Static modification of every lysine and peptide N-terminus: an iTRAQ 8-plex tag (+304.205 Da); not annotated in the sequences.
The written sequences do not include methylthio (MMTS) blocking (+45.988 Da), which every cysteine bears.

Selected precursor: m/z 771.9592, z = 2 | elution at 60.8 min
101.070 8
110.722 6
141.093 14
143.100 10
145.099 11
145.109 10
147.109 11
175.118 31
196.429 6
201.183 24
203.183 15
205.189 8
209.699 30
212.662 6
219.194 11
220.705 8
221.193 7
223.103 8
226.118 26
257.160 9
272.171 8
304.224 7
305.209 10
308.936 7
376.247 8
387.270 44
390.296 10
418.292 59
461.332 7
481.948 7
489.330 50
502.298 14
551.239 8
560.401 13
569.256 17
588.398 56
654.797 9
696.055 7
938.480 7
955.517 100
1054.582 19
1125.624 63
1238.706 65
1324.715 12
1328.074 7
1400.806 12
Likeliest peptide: LAVPQVEDIVR (99%)
Chemical formula: C62[13C]7H119N18[15N]O20
Calculated mass: 1541.9084 Da
Precursor error: -2.9 ppm
Explained intensity: 62%
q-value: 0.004
Measured neutral mass: 1541.904 Da
Order not shown by the fragments: P4-E7, I9-V10
Explained peaks:
| m/z | ion |
|---|---|
| 101.070 | imm. Q |
| 175.118 | y1 |
| 226.118 | int(PQ) |
| 257.160 | y2-NH3 |
| 305.209 | whole tag |
| 387.270 | y3 |
| 390.296 | a1 |
| 418.292 | b1 |
| 461.332 | a2 |
| 489.330 | b2 |
| 502.298 | y4 |
| 560.401 | a3 |
| 569.256 | int(PQVED) |
| 588.398 | b3 |
| 938.480 | y8-NH3 |
| 955.517 | y8 |
| 1054.582 | y9 |
| 1125.624 | y10 |

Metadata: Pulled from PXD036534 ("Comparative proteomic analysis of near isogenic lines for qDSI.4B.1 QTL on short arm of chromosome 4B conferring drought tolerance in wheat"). The sample was prepared from Triticum aestivum. Sample conditions: strain: near-isogenic line pair qDSI.4B.1-8; material: flag leaf; time: 7 days after anthesis; fraction: 8. Protease: trypsin. Instrument for these spectra: Q Exactive HF.